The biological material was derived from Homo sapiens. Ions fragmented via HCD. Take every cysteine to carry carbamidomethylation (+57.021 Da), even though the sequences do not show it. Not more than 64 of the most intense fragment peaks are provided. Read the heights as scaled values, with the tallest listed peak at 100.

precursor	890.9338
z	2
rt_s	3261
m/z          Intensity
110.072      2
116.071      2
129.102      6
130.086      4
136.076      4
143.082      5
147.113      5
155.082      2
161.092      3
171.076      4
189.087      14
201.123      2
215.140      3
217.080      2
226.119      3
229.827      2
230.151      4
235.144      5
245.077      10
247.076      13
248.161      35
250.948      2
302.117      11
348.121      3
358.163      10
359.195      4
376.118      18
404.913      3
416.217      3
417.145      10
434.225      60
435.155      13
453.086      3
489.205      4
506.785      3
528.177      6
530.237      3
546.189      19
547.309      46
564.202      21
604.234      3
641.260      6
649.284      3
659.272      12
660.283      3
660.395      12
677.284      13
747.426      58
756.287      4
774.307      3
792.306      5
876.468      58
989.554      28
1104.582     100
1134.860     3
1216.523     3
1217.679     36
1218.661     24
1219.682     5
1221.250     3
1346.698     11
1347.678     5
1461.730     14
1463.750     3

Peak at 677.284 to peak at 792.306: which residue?
Between the peaks lies a gap of 115.022, matching aspartate (D), for which the residue mass is 115.027.

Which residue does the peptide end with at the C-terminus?
K (lysine).

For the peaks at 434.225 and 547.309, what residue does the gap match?
The gap comes to 113.084. The residue that fits is leucine or isoleucine (L/I), residue mass 113.084.

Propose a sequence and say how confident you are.
STMDEIDLESILGETK, probability 99%

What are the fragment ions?
ion	m/z
y10	1104.582
y4	434.225
y7	747.426
y8	876.468
y5	547.309
y2	248.161
y9	989.554
b5	564.202
b5-18	546.189
internal MDE	376.118
b2	189.087
y13	1461.730
b4	435.155
internal MD	247.076
b6	677.284
y6	660.395
b6-18	659.272
b3-18	302.117
y12	1346.698
internal DE	245.077
b4-18	417.145
internal DEI	358.163
y1-18	129.102
y1	147.113
b7	792.306
internal MDEI	489.205
y3-18	359.195
y2-18	230.151
b2-18	171.076
y1-17	130.086
a6	649.284
b7-18	774.307
a2	161.092
internal TMD	348.121
y4-18	416.217
internal SI	201.123
internal ES	217.080

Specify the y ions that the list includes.
y1, y2, y4, y5, y6, y7, y8, y9, y10, y12 and y13.

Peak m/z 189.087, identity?
It is b2 at m/z 189.087: the first 2 residues (ST), charge 1+.